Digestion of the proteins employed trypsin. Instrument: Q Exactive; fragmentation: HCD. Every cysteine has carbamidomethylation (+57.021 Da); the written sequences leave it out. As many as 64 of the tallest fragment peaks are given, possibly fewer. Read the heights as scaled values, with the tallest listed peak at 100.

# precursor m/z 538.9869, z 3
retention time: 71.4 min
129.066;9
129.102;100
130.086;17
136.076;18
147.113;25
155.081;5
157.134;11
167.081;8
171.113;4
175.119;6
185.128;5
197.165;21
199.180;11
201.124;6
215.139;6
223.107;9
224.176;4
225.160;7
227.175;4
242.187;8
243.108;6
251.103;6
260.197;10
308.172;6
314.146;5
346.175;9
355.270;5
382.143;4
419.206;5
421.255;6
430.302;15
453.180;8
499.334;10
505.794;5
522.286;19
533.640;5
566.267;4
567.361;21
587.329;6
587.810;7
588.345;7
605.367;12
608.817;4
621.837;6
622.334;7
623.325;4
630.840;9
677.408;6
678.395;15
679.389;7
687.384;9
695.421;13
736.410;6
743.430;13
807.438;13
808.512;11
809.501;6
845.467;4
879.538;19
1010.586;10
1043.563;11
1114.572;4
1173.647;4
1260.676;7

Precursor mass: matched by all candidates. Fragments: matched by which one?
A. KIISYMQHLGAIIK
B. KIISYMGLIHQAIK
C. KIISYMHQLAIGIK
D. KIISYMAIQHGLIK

Option D. b and y ions matched to peaks: 15 for A, 14 for B, 15 for C and 20 for D.

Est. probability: 0.99
Annotation: 147.113 y1 | 260.197 y2 | 430.302 y4 | 567.361 y5 | 695.421 y6 | 808.512 y7 | 879.538 y8 | 1010.586 y9 | 505.794 y9^2 | 1173.647 y10 | 587.329 y10^2 | 1260.676 y11 | 630.840 y11^2 | 687.384 y12^2 | 242.187 b2 | 355.270 b3 | 605.367 b5 | 736.410 b6 | 807.438 b7 | 621.837 b11^2 | 129.102 y1-H2O | 130.086 y1-NH3 | 678.395 y6-NH3 | 622.334 y11-NH3^2 | 224.176 b2-H2O | 225.160 b2-NH3 | 588.345 b5-NH3 | 157.134 int AI-CO | 171.113 int GL | 185.128 int AI | 199.180 int II-CO | 201.124 int IS | 223.107 int SY-CO | 227.175 int II | 251.103 int SY | 308.172 int HGL | 382.143 int SYM | 421.255 int HGLI | 453.180 int SYMA | 136.076 Imm-Y